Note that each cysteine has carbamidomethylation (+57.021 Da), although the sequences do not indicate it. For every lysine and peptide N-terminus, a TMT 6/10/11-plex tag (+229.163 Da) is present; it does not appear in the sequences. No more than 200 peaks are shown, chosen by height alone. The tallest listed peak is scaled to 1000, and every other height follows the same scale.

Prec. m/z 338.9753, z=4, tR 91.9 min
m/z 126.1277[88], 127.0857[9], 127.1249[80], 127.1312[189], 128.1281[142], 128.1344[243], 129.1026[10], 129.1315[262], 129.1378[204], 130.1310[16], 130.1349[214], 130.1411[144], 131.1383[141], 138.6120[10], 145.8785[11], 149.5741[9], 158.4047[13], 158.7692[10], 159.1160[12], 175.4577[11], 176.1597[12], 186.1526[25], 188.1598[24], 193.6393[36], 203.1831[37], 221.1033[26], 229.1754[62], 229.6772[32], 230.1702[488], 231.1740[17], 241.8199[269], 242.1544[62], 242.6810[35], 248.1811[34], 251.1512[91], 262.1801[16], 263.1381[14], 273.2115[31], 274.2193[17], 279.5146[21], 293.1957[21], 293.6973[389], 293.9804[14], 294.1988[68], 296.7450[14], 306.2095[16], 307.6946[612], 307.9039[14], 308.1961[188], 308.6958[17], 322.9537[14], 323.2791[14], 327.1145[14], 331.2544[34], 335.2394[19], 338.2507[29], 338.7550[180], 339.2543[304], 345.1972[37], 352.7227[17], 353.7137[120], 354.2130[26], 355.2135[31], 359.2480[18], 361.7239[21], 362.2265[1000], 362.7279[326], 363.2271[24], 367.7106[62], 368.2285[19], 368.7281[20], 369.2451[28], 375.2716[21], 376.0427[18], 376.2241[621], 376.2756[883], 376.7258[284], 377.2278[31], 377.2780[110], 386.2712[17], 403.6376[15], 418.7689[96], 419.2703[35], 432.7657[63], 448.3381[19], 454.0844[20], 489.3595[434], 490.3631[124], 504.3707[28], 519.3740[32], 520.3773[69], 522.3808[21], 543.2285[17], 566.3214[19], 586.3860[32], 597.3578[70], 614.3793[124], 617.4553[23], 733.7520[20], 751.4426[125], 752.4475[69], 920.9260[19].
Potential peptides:
1. RVEHILK (confidence 95%)
Elemental formula: C56[13C]8H111N15[15N]2O14
Calculated monoisotopic mass: 1351.8705 Da
Precursor error: +1.1 ppm
Explained intensity: 60%
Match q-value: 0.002
Measured neutral mass: 1351.872 Da
Residues the ladder does not order: V2-E3
Peak annotations: 376.2756 -> y1 +K | 489.3595 -> y2 +L | 386.2712 -> b1 +R | 193.6393 -> b1(2+) | 614.3793 -> b3 +VE | 307.6946 -> b3(2+) | 751.4426 -> b4 +H | 376.2241 -> b4(2+) | 251.1512 -> b4(3+) | 432.7657 -> b5(2+) +I | 359.2480 -> y1-NH3 | 597.3578 -> b3-NH3 | 367.7106 -> b4-NH3(2+) | 586.3860 -> a3 | 230.1702 -> tag ion | 126.1277 -> tag reporter | 127.1249 -> tag reporter | 127.1312 -> tag reporter | 128.1281 -> tag reporter | 128.1344 -> tag reporter | 129.1315 -> tag reporter | 129.1378 -> tag reporter | 130.1310 -> tag reporter | 130.1349 -> tag reporter | 130.1411 -> tag reporter | 131.1383 -> tag reporter | 231.1740 -> tag ion iso1 | 308.1961 -> b3(2+) iso1 | 308.6958 -> b3(2+) iso2 | 376.7258 -> b4(2+) iso1 | 377.2278 -> b4(2+) iso2 | 377.2780 -> y1 iso1 | 490.3631 -> y2 iso1 | 752.4475 -> b4 iso1

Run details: The specimen is from Homo sapiens. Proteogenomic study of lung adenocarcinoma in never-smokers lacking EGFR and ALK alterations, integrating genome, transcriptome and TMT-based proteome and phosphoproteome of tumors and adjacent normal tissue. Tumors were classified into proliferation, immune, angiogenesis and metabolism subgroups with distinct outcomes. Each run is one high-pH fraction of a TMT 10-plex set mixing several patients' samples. Enzymatic digestion was performed using trypsin. Instrument: Q Exactive (fragmentation by HCD).